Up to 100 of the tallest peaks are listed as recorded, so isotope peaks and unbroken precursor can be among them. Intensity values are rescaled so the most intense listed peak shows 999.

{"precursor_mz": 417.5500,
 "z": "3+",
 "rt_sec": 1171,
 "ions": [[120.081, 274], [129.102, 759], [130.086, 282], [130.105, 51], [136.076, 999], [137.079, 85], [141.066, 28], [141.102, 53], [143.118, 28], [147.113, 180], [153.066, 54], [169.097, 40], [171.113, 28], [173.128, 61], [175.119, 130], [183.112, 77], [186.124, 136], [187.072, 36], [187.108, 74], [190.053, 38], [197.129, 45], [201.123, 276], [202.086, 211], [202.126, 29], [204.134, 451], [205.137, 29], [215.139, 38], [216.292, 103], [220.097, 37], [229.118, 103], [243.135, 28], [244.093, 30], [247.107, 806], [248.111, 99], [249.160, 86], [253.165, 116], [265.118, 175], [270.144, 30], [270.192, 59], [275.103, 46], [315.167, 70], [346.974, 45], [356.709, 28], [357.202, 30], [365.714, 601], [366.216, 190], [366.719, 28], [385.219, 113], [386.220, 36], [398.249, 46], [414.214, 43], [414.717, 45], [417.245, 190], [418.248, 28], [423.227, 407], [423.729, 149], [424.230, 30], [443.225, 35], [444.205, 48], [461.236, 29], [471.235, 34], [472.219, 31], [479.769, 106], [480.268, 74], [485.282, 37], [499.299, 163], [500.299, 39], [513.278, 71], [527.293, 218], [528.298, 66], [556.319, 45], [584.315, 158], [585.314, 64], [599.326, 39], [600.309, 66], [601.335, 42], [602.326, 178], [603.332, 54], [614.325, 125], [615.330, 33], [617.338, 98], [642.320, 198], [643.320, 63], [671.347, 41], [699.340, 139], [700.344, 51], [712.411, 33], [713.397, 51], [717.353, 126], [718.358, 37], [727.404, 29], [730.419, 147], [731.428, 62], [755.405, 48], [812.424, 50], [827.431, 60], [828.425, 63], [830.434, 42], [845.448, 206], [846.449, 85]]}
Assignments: 147.113: y1, 204.134: y2, 461.236: y4, 617.338: y5, 730.419: y6, 365.714: y6++, 845.448: y7, 423.227: y7++, 479.769: y8++, 129.102: y1-H2O, 130.086: y1-NH3, 186.124: y2-H2O, 187.108: y2-NH3, 315.167: y3-H2O, 443.225: y4-H2O, 444.205: y4-NH3, 599.326: y5-H2O, 600.309: y5-NH3, 712.411: y6-H2O, 713.397: y6-NH3, 356.709: y6-H2O++, 357.202: y6-NH3++, 827.431: y7-H2O, 828.425: y7-NH3, 414.717: y7-NH3++, 275.103: b2-H2O, 265.118: a2, 187.072: int. EG, 201.123: int. ID-CO, 229.118: int. ID, 270.192: int. LR, 385.219: int. DLR, 398.249: int. LRQ, 513.278: int. DLRQ, 527.293: int. LRQE, 136.076: Imm-Y, 130.105: y1-H2O isotope, 137.079: Imm-Y isotope, 202.126: int. ID-CO isotope, 205.137: y2 isotope, 366.216: y6++ isotope, 366.719: y6++ 2nd isotope, 386.220: int. DLR isotope, 423.729: y7++ isotope, 424.230: y7++ 2nd isotope, 480.268: y8++ isotope, 528.298: int. LRQE isotope, 731.428: y6 isotope, 846.449: y7 isotope
Matches:
1) EYIDLRQEGK, probability 0.99
PTMs: none; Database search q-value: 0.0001; Protein match: 60S ribosomal protein (AA0117_g8317, A0A177DDB0); Location: 180-189; Measured neutral mass: 1249.628 Da; Stretches of unproven order: E1-Y2, Q7-E8

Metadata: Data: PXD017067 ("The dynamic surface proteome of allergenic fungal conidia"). Proteins were proteolysed with trypsin. Analysis was carried out on Q Exactive.